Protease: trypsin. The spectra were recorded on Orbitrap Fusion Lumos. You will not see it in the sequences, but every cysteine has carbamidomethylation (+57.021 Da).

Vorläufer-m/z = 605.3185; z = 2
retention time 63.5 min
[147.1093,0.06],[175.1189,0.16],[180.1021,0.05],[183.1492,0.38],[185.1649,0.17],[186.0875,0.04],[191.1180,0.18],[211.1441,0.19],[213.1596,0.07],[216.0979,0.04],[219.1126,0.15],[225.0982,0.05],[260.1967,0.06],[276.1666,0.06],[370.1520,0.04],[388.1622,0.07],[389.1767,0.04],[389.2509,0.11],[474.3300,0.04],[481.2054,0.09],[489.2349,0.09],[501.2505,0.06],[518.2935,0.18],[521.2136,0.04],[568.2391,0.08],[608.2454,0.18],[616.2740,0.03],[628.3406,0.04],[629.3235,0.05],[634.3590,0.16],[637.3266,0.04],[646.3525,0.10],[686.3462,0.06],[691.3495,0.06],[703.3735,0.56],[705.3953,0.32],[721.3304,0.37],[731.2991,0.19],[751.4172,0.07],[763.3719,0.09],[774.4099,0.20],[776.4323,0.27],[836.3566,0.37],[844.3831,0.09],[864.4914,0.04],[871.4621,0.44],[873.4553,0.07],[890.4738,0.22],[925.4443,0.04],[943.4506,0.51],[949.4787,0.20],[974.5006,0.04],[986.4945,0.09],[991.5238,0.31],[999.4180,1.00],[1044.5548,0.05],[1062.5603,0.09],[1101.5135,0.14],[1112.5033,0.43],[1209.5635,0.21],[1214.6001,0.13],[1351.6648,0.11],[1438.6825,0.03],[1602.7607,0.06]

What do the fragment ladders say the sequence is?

Precursor: m/z 605.3185; charge: 2+; neutral mass: 1208.622 Da.

y series (read from the C-terminus; start 19.018, water plus a proton):
y2 260.1967: +241.1789 = a mass that would fit K + L/I
y4 474.3300: +214.1333 = a mass that would fit L/I + T
y5 634.3590: +160.0290 = C(+57.02)
y6 705.3953: +71.0363 = A
y7 776.4323: +71.0370 = A
y8 890.4738: +114.0415 = N
y9 991.5238: +101.0500 = T
y10 1062.5603: +71.0365 = A
How far from the last y ion to MH+? 147.07 = F

Result: FATNAAC{214.1333}{241.1789}, incomplete where a mass is shown.

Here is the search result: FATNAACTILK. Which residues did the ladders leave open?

- TI: calculated 214.132, observed 214.1333
- LK: calculated 241.179, observed 241.1789
Total: 1208.622 Da calculated, 1208.622 Da from the precursor.

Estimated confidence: 0.99
Marked peaks: 260.1967 -> y2, 474.3300 -> y4, 634.3590 -> y5, 705.3953 -> y6, 776.4323 -> y7, 890.4738 -> y8, 991.5238 -> y9, 1062.5603 -> y10, 219.1126 -> b2, 873.4553 -> y8-NH3, 974.5006 -> y9-NH3, 1044.5548 -> y10-H2O, 191.1180 -> a2
Further peaks fit a co-eluting peptide: VLYSHLDDPAGQEITR (3+, m/z 605.31): 175.1189 -> y1, 213.1596 -> b2, 276.1666 -> y2, 389.2509 -> y3, 518.2935 -> y4, 646.3525 -> y5, 703.3735 -> y6, 774.4099 -> y7, 871.4621 -> y8, 943.4506 -> b8, 986.4945 -> y9, 1101.5135 -> y10, 1214.6001 -> y11, 1351.6648 -> y12, 1438.6825 -> y13